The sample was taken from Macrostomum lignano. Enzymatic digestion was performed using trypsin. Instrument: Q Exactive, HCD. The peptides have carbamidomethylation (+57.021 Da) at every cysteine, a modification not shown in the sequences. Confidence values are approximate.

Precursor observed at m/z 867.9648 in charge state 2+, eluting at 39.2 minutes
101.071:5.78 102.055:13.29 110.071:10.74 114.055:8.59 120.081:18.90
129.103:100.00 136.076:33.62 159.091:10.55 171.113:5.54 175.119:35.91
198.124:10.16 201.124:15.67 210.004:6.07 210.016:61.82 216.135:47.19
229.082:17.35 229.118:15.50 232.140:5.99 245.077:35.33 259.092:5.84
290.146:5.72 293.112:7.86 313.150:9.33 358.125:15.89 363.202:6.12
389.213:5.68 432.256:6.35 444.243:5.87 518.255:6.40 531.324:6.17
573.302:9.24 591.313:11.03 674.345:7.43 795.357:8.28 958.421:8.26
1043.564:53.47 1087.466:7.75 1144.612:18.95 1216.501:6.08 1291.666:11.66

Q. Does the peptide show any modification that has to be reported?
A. No modifications to list.

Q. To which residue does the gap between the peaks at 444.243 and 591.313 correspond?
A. Between the peaks lies a gap of 147.070, matching phenylalanine (F), for which the residue mass is 147.068.

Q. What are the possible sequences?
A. LDSKFTPTWQVTVGR, probability 99%

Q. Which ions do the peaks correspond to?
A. {"imm(Q)": 101.071, "imm(F)": 120.081, "imm(W)": 159.091, "y1+": 175.119, "a2+": 201.124, "b2+": 229.118, "y2+": 232.140, "internal SKF": 363.202, "y4+": 432.256, "b4+": 444.243, "y5+": 531.324, "b5-H2O+": 573.302, "b5+": 591.313, "b6-H2O+": 674.345, "y9+": 1043.564, "y10+": 1144.612, "y11+": 1291.666}

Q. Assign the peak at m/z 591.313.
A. The ion b5+ gives the peak at m/z 591.313; it corresponds to the first 5 residues (LDSKF), charge 1+.

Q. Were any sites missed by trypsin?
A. It contains 1, located after K4.

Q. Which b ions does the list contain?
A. b2, b4 and b5.

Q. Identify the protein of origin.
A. Dynein light chain (BOX15_Mlig021901g1, A0A267F0U4), residues 67 to 81; number of other genes with the same peptide: 4.